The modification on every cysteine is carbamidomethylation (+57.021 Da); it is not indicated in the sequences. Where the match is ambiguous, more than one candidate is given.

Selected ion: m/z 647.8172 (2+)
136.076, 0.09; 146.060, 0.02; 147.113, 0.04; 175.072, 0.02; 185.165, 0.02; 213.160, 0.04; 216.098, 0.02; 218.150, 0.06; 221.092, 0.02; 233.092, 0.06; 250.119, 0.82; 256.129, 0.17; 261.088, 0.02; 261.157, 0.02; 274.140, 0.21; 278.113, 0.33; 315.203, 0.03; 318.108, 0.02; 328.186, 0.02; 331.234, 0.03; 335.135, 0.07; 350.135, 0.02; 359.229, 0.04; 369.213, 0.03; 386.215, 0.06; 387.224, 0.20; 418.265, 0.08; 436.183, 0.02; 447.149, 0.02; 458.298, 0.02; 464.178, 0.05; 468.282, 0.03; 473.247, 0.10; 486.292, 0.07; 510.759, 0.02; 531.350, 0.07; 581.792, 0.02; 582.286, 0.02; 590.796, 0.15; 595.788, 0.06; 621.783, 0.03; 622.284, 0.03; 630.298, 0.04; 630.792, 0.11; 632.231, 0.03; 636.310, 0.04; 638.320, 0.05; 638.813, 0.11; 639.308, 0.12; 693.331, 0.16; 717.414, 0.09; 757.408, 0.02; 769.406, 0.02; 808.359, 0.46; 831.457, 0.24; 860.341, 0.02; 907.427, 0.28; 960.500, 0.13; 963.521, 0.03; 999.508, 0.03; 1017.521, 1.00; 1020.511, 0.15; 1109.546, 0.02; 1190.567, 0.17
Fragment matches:
147.11 → y1 +K
218.15 → y2 +A
331.23 → y3 +L
418.27 → y4 +S
531.35 → y5 +L
717.41 → y7 +AD
831.46 → y8 +N
960.50 → y9 +E
1017.52 → y10 +G
590.80 → y11++ +Y
278.11 → b2 +NY
335.14 → b3 +G
464.18 → b4 +E
999.51 → y10-H2O
581.79 → y11-H2O++
582.29 → y11-NH3++
261.09 → b2-NH3
318.11 → b3-NH3
447.15 → b4-NH3
632.23 → b6-NH3
860.34 → b8-NH3
250.12 → a2
436.18 → a4
638.81 → parent-H2O++
639.31 → parent-NH3++
221.09 → internal-YG
350.14 → internal-YGE
136.08 → immonium Y
Ranked matches:
* NYGENADLSLAK (confidence 99%)
PTMs: none
Monoisotopic mass: 1293.6201 Da
Share of listed intensity explained: 57%
Bonds covered: 10 of 11
Stretches of unproven order: A6-D7
Apparently also in the isolation window: SSVLVDGYSPNR, charge 2, m/z 647.33; its peaks: b2 175.07, b3 274.14, y3 386.22, b4 387.22, y4 473.25, b5 486.29, y5 636.31, y6 693.33, y7 808.36, y8 907.43, y9 1020.51

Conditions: Recorded for this sample: run type: standard. Fragmented by HCD. These are synthetic peptides, not a digest.